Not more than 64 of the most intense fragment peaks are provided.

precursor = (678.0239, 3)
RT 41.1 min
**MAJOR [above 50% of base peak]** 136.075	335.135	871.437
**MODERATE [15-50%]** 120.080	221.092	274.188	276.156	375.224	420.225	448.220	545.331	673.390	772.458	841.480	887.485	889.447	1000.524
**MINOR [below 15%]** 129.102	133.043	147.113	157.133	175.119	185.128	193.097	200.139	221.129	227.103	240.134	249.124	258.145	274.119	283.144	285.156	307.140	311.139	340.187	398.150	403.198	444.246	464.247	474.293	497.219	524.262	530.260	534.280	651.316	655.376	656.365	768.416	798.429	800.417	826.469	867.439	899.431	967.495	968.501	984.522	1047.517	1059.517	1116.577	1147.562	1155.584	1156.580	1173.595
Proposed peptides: {"LAFTPEIIM[Oxidation]PSW[Oxidation]KPDVR": "very weak", "LAFTPEIIM[Oxidation]P[Oxidation]SWKPDVR": "very weak"}
The fragments leave the site open.
Fragment ions for the first candidate:
120.080,imm(F)
157.133,a2
175.119,y1
185.128,b2
274.188,y2
768.416,y13-CH4SO++
798.429,y6-H2O
800.417,y13++
871.437,b15-NH3++
1000.524,y8
1147.562,y9

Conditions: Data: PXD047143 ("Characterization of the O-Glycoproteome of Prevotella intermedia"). The sample comes from Prevotella intermedia ATCC 25611 = DSM 20706. Sample conditions: strain: ATCC 25611. Cleaved with trypsin. Run on Orbitrap Fusion Lumos.